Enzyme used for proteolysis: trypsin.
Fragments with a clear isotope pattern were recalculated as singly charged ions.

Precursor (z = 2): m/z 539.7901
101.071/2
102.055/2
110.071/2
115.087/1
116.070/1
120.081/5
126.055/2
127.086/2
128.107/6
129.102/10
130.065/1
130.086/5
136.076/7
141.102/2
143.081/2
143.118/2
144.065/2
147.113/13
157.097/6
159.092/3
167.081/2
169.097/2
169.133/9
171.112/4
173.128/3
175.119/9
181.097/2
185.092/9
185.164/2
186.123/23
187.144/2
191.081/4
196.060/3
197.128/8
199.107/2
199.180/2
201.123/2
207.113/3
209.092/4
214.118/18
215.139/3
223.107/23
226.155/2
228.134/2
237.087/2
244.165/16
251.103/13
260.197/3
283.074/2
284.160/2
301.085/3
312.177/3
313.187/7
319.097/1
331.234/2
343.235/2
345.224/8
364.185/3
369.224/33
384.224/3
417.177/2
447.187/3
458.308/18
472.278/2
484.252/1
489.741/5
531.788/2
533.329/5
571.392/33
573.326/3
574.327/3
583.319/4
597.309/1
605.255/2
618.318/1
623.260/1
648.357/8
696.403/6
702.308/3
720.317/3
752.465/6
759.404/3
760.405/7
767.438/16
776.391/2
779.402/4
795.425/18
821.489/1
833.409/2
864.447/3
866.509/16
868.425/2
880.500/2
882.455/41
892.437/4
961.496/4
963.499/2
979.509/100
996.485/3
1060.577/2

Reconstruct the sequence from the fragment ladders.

Precursor m/z 539.7901 at 2+ works out to 1077.566 Da neutral mass.

The y series is read from the C-terminus and starts from water plus a proton (19.018):
y1 147.113: +128.095 = K
y2 260.197: +113.084 = L/I
y3 331.234: +71.037 = A
y5 533.329: +202.095 = maybe A + M, or T + T; order not shown
y6 648.357: +115.028 = D
y7 795.425: +147.068 = F
y8 882.455: +87.030 = S
y9 979.509: +97.054 = P
Taking the last y ion from MH+ leaves 99.06 = V

The b ladder begins at 1.007 (a proton) and is read from the N-terminus:
b2 197.128: +196.121 = maybe P + V; order not shown
b3 284.160: +87.032 = S

Together the steps give VPSFD{202.095}ALK, with each open stretch written as its mass. Leu and Ile weigh the same, so both are written L.

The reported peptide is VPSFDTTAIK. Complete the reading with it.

Gap 202.095 -> TT (202.095)
Its calculated mass is 1077.571 Da, and the precursor gives 1077.566.

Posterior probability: 99%
Fragment ions: 120.081 [immonium F]; 129.102 [y1-H2O]; 130.086 [y1-NH3]; 147.113 [y1]; 169.133 [a2]; 197.128 [b2]; 260.197 [y2]; 284.160 [b3]; 331.234 [y3]; 447.187 [PSFD internal]; 533.329 [y5]; 648.357 [y6]; 795.425 [y7]; 864.447 [y8-H2O]; 882.455 [y8]; 961.496 [y9-H2O]; 979.509 [y9]